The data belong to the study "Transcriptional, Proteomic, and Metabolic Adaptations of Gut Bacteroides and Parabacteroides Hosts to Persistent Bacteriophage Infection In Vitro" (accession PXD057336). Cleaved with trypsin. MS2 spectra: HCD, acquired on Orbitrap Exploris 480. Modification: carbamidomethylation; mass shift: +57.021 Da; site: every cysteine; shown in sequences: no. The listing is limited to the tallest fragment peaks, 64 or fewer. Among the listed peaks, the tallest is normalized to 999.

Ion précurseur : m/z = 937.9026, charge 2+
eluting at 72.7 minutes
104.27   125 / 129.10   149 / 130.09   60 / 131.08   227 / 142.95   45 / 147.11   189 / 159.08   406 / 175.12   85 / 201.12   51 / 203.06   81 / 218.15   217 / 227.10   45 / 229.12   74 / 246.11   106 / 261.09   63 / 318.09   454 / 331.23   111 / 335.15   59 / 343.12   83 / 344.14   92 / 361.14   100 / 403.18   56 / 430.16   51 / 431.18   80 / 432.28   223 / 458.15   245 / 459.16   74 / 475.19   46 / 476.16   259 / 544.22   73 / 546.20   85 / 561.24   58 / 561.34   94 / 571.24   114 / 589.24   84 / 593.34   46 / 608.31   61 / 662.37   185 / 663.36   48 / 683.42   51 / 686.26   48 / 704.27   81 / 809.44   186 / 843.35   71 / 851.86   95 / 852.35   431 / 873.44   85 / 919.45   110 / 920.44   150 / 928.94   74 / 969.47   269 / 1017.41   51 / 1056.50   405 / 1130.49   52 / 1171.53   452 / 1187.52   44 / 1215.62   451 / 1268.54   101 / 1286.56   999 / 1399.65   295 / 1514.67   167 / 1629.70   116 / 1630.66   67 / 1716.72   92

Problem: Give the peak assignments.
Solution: y11 at 1286.56 | internal SDD at 318.09 | y10 at 1171.53 | b2 at 159.08 | y9 at 1056.50 | y12 at 1399.65 | y8 at 969.47 | b5 at 476.16 | b5-H2O at 458.15 | a2 at 131.08 | y4 at 432.28 | y2 at 218.15 | y1 at 147.11 | y7 at 809.44 | y6 at 662.37 | y13 at 1514.67 | y1-H2O at 129.10 | y14 at 1629.70 | b6-H2O at 571.24 | y3 at 331.23 | b3 at 246.11 | y11-H2O at 1268.54 | b4 at 361.14 | internal DDL at 344.14 | y15 at 1716.72 | b6 at 589.24 | b4-H2O at 343.12 | b7 at 704.27 | internal SD at 203.06 | internal SDDL at 431.18 | internal DL at 229.12 | y1-NH3 at 130.09 | y2-NH3 at 201.12 | b7-H2O at 686.26

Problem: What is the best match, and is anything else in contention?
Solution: {"SASDDLDDSCFTETLAK": 0.99}

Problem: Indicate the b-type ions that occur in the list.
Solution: b2, b3, b4, b5, b6 and b7.